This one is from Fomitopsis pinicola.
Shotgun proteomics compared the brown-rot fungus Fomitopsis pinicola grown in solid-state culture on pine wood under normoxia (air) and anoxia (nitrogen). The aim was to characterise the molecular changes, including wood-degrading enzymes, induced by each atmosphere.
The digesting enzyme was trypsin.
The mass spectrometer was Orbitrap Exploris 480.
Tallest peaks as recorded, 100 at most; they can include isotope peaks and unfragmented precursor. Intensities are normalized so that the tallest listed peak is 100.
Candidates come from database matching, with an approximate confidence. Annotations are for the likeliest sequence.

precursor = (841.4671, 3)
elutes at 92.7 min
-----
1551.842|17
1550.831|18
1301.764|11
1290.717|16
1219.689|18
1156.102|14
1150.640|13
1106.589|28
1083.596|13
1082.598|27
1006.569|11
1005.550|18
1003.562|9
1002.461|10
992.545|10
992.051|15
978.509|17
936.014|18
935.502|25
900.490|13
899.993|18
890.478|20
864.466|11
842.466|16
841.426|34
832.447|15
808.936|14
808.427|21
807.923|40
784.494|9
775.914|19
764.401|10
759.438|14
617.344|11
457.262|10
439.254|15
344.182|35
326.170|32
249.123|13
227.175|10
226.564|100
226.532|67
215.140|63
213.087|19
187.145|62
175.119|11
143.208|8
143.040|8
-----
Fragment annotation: 175.119: y1 +R, 832.447: y7, 1082.598: y9 +HL, 807.923: y15 2+, 864.466: y16 2+ +L, 899.993: y17 2+ +A, 935.502: y18 2+ +A, 992.051: y19 2+ +L, 215.140: b2 +IT, 344.182: y6-NH3 2+, 187.145: a2, 326.170: internal PDL, 439.254: internal PDLL, 808.427: y15 2+ 13C, 808.936: y15 2+ 13C2, 900.490: y17 2+ 13C, 992.545: y19 2+ 13C, 1083.596: y9 13C
Proposed peptide: ITPDLLAALGTSSTVHLQSLSLER, strong, 90%
Mass error: +1.7 ppm
Further peaks fit a co-eluting peptide: TLELIDTTSPYALTGAIFAQDRK, charge 3, m/z 842.11; its peaks: 457.262: b4, 764.401: y6, 1005.550: y9, 1106.589: y10, 1290.717: y12, 1550.831: y14